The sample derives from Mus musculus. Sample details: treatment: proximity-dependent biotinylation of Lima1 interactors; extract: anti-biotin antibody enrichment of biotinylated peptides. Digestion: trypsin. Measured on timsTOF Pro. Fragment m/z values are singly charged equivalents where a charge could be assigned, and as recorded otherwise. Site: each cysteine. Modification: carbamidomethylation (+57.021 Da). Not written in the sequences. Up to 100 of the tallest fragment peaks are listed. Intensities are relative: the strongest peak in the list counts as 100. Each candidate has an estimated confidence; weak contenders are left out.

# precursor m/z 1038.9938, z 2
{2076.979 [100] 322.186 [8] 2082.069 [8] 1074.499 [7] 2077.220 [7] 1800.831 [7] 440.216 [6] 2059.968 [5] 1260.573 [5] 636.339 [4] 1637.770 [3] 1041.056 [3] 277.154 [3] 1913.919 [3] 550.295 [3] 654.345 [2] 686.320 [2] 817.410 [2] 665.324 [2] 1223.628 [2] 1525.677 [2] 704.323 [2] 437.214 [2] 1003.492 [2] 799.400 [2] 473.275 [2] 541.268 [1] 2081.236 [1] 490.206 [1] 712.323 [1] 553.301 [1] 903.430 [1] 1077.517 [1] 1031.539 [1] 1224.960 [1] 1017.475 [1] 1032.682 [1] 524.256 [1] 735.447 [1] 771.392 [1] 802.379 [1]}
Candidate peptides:
1) YLYLTYWGNTHDLDFR: 0.99
Mods: none
Chemical formula: C99H133N23O27
Error: -0.5 ppm
Share of listed intensity explained: 79%
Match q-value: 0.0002
From protein: Multifunctional protein CAD (Cad, B2RQC6)
Organism: Mus musculus
Residues whose order the peaks leave open: F15-R16
Matched peaks:
mz,ion
322.186,y2
437.214,y3
550.295,y4
665.324,y5
802.379,y6
903.430,y7
1017.475,y8
1074.499,y9
1260.573,y10
712.323,y11 2+
1637.770,y13
1800.831,y14
1913.919,y15
277.154,b2
440.216,b3
553.301,b4
654.345,b5
817.410,b6
1003.492,b7
636.339,b5-H2O
799.400,b6-H2O
2076.979,parent
541.268,int. YLTY